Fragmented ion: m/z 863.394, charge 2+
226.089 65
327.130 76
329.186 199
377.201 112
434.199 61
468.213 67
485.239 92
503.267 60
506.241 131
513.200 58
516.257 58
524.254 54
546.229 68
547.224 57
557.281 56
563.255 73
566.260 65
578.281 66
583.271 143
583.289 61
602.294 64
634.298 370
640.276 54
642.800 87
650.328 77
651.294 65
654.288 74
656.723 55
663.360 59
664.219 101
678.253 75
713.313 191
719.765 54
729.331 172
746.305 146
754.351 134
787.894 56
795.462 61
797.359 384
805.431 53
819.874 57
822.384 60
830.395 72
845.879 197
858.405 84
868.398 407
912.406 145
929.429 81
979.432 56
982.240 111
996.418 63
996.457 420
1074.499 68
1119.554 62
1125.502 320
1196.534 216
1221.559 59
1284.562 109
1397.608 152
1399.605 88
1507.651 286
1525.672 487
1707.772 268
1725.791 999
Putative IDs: {"SLQNSAEQAYQEAMR": "99%"}
Mods: none; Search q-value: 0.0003; Measured neutral mass: 1724.773 Da
Labelled peaks: y3 377.20, y4 506.24, y5 634.30, y6 797.36, y7 868.40, y8 996.46, y9 1125.50, y9++ 563.26, y10 1196.53, y12 1397.61, y13 1525.67, y14++ 819.87, b3 329.19, b8 858.41, b9 929.43, y8-NH3 979.43, y13-H2O 1507.65, b6-H2O 583.29, b7-NH3 713.31, b9-NH3 912.41, b10-H2O 1074.50, a8 830.40, p 1725.79

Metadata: Peptides were produced with trypsin as the protease.